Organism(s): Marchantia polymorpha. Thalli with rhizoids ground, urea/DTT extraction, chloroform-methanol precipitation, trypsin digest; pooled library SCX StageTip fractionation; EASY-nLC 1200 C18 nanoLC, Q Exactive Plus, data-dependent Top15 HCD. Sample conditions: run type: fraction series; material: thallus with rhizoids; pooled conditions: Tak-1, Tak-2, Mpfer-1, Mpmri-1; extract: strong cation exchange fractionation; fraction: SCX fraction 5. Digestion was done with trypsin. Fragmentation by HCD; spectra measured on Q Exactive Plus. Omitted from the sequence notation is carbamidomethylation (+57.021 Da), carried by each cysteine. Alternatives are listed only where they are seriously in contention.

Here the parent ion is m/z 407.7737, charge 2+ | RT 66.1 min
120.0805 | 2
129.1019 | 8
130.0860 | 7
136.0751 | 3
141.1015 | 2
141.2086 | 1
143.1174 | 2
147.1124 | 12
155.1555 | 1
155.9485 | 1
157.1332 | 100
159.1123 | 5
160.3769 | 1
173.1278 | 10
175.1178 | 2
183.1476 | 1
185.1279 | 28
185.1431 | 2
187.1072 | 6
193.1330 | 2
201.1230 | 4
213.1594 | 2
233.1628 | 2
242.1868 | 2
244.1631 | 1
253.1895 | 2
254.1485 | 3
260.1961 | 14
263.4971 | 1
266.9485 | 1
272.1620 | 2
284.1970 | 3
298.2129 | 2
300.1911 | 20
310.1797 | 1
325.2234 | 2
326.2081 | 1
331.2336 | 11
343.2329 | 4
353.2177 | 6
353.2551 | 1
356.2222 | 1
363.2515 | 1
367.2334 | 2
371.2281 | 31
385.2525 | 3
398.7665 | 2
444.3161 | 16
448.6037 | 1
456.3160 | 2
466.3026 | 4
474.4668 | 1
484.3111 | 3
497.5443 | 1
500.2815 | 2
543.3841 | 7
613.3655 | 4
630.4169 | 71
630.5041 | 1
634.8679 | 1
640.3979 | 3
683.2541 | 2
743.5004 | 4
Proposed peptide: ALSVLAIK - confident
Modifications: none | Calculated monoisotopic mass: 813.5324 Da | Precursor error: +0.6 ppm | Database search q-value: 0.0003 | Order not shown by the fragments: none
Assignments:
120.0805 | 2 unknown
129.1019 | 8 y1-H2O+
130.0860 | 7 y1-NH3+
136.0751 | 3 unknown
141.1015 | 2 unknown
141.2086 | 1 unknown
143.1174 | 2 unknown
147.1124 | 12 y1+
155.1555 | 1 unknown
155.9485 | 1 unknown
157.1332 | 100 a2+
159.1123 | 5 SV-CO internal
160.3769 | 1 unknown
173.1278 | 10 LS-CO internal
175.1178 | 2 unknown
183.1476 | 1 unknown
185.1279 | 28 b2+
185.1431 | 2 unknown
187.1072 | 6 SV internal
193.1330 | 2 unknown
201.1230 | 4 LS internal
213.1594 | 2 VL internal
233.1628 | 2 unknown
242.1868 | 2 y2-H2O+
244.1631 | 1 a3+
253.1895 | 2 unknown
254.1485 | 3 b3-H2O+
260.1961 | 14 y2+
263.4971 | 1 unknown
266.9485 | 1 unknown
272.1620 | 2 b3+
284.1970 | 3 VLA internal
298.2129 | 2 LAI internal
300.1911 | 20 LSV internal
310.1797 | 1 unknown
325.2234 | 2 unknown
326.2081 | 1 unknown
331.2336 | 11 y3+
343.2329 | 4 a4+
353.2177 | 6 b4-H2O+
353.2551 | 1 unknown
356.2222 | 1 unknown
363.2515 | 1 y7-H2O++
367.2334 | 2 unknown
371.2281 | 31 b4+
385.2525 | 3 unknown
398.7665 | 2 parent-H2O++
444.3161 | 16 y4+
448.6037 | 1 unknown
456.3160 | 2 a5+
466.3026 | 4 b5-H2O+
474.4668 | 1 unknown
484.3111 | 3 b5+
497.5443 | 1 unknown
500.2815 | 2 unknown
543.3841 | 7 y5+
613.3655 | 4 unknown
630.4169 | 71 y6+
630.5041 | 1 unknown
634.8679 | 1 unknown
640.3979 | 3 unknown
683.2541 | 2 unknown
743.5004 | 4 y7+